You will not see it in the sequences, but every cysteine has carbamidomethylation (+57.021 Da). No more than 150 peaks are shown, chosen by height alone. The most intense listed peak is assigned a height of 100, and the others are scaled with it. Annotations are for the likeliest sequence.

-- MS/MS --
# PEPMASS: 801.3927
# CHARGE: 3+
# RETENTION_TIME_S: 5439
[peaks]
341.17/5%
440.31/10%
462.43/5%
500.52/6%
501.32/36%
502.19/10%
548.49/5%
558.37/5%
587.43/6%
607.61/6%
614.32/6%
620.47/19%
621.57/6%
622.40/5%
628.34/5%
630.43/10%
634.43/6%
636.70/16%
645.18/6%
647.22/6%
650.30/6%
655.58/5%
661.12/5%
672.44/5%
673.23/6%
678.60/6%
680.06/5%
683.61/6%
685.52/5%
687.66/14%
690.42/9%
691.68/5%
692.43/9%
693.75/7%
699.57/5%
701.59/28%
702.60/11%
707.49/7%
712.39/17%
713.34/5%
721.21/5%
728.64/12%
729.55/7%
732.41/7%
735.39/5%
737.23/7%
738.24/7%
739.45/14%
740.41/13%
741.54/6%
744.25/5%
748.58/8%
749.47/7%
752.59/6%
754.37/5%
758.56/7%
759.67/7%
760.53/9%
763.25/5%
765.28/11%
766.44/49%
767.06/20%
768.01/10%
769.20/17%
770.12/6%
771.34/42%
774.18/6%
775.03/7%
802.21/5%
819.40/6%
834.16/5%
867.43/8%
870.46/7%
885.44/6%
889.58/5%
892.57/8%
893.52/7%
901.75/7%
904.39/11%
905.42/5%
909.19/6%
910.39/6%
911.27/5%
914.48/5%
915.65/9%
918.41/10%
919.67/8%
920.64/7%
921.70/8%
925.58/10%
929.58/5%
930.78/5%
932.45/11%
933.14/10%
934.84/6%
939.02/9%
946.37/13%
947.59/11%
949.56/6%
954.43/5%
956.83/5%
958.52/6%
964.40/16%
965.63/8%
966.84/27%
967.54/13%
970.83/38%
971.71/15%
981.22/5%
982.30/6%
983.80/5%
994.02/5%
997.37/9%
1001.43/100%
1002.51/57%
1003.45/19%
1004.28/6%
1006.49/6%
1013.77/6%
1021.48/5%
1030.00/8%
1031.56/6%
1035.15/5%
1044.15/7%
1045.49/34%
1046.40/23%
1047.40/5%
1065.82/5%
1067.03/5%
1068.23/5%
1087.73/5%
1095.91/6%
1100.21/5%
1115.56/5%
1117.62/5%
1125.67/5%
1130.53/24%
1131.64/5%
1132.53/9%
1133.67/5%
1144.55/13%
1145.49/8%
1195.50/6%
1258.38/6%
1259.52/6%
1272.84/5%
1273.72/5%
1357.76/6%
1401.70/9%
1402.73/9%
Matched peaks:
- y9, 1001.43
- y9 iso1, 1002.51
- y9^2, 501.32
- b10, 1045.49
- b13^2, 701.59
- y10, 1130.53
- b10 iso1, 1046.40
- b7, 712.39
- b12^2, 636.70
- b9, 946.37
- b11, 1144.55
- b8-H2O, 765.28
- y8, 904.39
- a9, 918.41
- y4, 440.31
- b13 iso1, 1402.73
- b13, 1401.70
- b13-H2O^2, 692.43
- b11 iso1, 1145.49
- y6, 732.41
- y12, 1357.76
- b7 iso1, 713.34
- y10 iso1, 1131.64
- y8 iso1, 905.42
- y3, 341.17
Leading candidate: K(+8)DGSCGVAYVVQEPGDYEVSVK(+8)
Confidence in the match: 90%
PTMs: a heavy SILAC label on K1 and a heavy SILAC label on K22; Matched intensity: 32%; Cleavages seen: 10 of 21; Species: Homo sapiens; Stretches of unproven order: K1-V7, A8-Y9, G15-D16, Y17-E18, S20-K22

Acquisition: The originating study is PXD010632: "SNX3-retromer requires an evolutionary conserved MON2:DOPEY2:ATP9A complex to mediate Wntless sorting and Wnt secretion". Sample species: Homo sapiens. The peptides result from digestion with trypsin. Instrument = LTQ Orbitrap Velos; fragmentation = CID. Low-resolution MS/MS; allow 0.5 m/z on fragment masses.